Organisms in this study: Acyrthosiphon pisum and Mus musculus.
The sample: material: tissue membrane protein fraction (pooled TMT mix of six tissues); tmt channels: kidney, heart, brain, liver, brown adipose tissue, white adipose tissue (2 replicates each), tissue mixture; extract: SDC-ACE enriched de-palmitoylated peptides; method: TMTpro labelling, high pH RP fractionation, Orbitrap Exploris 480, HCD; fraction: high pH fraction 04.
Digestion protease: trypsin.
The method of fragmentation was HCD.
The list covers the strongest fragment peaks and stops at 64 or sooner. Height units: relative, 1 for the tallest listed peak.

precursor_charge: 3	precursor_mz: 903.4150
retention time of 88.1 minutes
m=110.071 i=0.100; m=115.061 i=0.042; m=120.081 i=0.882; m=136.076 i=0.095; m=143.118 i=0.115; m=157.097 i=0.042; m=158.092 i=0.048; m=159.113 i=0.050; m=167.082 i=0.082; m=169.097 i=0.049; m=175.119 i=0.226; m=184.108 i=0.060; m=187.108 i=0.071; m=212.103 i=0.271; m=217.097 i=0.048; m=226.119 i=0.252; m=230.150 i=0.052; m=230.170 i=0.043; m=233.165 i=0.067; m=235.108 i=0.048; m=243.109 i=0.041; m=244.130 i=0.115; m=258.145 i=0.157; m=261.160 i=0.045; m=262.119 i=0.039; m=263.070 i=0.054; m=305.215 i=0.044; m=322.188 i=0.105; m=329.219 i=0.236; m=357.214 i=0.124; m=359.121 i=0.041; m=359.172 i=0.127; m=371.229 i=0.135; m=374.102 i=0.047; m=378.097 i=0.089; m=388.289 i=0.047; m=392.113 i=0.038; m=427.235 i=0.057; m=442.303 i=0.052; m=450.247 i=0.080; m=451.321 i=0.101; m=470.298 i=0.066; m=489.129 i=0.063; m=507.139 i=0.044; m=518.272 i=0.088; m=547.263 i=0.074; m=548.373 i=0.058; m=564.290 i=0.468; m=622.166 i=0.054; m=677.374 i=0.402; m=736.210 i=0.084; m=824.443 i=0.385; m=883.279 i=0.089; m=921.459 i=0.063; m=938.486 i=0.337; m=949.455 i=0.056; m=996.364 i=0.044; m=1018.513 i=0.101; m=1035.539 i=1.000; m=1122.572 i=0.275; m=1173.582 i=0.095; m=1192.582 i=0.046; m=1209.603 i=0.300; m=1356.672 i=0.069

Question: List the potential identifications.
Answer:
* VSGILFNDEM[Oxidation]DDFSSPNFINQFR - near certain

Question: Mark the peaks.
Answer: 175.12 [y1] | 322.19 [y2] | 450.25 [y3] | 564.29 [y4] | 677.37 [y5] | 824.44 [y6] | 938.49 [y7] | 1035.54 [y8] | 518.27 [y8^2+] | 1122.57 [y9] | 1209.60 [y10] | 1356.67 [y11] | 187.11 [b2] | 244.13 [b3] | 357.21 [b4] | 470.30 [b5] | 158.09 [y1-17] | 547.26 [y4-17] | 921.46 [y7-17] | 1018.51 [y8-17] | 1192.58 [y10-17] | 169.10 [b2-18] | 226.12 [b3-18] | 159.11 [a2] | 329.22 [a4] | 442.30 [a5] | 184.11 [internal-PN-28] | 212.10 [internal-PN] | 217.10 [internal-FS-18] | 233.17 [internal-LF-28] | 235.11 [internal-FS] | 243.11 [internal-NQ] | 258.15 [internal-SGI] | 261.16 [internal-LF] | 262.12 [internal-FN] | 263.07 [internal-M[Oxidation]D] | 359.12 [internal-NDE] | 359.17 [internal-PNF] | 371.23 [internal-SGIL] | 374.10 [internal-DEM[Oxidation]-18] | 378.10 [internal-M[Oxidation]DD] | 392.11 [internal-DEM[Oxidation]] | 507.14 [internal-DEM[Oxidation]D] | 120.08 [imm F]